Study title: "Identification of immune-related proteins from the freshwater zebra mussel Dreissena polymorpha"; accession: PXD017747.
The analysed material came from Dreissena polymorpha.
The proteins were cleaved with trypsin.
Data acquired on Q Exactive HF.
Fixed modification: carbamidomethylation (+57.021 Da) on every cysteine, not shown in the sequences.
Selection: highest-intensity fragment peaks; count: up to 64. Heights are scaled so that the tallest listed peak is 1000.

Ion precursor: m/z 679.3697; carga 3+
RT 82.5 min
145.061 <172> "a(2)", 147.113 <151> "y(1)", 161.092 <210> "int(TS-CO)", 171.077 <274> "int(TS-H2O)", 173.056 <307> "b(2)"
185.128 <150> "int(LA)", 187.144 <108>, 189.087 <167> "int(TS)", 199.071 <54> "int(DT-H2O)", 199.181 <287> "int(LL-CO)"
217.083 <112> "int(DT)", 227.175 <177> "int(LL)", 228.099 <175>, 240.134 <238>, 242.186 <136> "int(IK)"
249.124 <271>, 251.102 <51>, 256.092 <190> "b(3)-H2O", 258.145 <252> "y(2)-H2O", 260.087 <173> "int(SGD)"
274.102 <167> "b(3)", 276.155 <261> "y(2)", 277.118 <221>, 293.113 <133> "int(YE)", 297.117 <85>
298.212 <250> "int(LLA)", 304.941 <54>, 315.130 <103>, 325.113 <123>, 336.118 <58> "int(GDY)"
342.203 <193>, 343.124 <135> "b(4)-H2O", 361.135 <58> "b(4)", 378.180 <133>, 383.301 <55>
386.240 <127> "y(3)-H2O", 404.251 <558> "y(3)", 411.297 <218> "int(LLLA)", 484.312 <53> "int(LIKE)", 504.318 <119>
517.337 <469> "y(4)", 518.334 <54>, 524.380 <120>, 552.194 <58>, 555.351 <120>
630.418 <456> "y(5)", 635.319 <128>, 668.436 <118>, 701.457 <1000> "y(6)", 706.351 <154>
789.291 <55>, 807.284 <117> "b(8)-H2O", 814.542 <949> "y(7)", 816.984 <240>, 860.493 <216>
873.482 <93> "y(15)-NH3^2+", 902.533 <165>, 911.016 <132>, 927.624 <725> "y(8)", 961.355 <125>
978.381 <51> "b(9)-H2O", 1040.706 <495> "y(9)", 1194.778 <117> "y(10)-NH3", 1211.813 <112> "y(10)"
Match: GDTSGDYEK(+43.01)LLLALIKEK (0.90)
Mods: carbamylation on K9
Elemental formula: C90H150N22O31
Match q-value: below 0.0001
Organism: Dreissena polymorpha
Observed mass: 2035.087 Da
Stretches of unproven order: G1-D2, G5-E8